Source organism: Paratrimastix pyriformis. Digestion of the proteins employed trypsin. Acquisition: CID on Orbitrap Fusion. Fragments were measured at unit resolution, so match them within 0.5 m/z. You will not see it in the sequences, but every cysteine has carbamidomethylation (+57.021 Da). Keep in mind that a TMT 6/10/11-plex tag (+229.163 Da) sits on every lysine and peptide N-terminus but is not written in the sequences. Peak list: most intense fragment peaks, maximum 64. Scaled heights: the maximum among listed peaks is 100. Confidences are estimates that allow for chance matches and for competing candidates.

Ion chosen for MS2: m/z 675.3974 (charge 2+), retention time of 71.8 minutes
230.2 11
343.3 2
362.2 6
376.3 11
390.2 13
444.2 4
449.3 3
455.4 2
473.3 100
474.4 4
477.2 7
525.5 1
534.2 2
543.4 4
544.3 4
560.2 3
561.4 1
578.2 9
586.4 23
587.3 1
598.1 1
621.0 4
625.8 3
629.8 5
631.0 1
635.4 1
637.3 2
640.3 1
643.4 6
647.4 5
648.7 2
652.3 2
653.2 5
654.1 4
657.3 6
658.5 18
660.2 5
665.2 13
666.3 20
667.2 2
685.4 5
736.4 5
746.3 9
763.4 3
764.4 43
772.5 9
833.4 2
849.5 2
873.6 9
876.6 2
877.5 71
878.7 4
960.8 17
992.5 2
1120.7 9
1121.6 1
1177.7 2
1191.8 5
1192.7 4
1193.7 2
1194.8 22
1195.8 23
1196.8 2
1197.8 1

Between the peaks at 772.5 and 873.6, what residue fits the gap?
The separation is 101.1, consistent with threonine (T) at residue mass 101.0.

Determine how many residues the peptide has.
Residues: 8.

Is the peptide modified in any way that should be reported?
Nope.

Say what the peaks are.
y1 +K: 376.3
y2 +P: 473.3
y3 +L: 586.4
y4 +V: 685.4
y5 +S: 772.5
y6 +T: 873.6
y7 +S: 960.8
b1 +C: 390.2
b2 +S: 477.2
b3 +T: 578.2
b4 +S: 665.2
b5 +V: 764.4
b6 +L: 877.5
b3-H2O: 560.2
b4-H2O: 647.4
b5-H2O: 746.3
a1: 362.2
a2: 449.3
a5: 736.4
a6: 849.5
prec-H2O 2+: 666.3
y2 isotope: 474.4
y3 isotope: 587.3

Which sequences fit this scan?
CSTSVLPK
Reliability: secure

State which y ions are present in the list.
y1, y2, y3, y4, y5, y6 and y7.

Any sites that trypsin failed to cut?
No.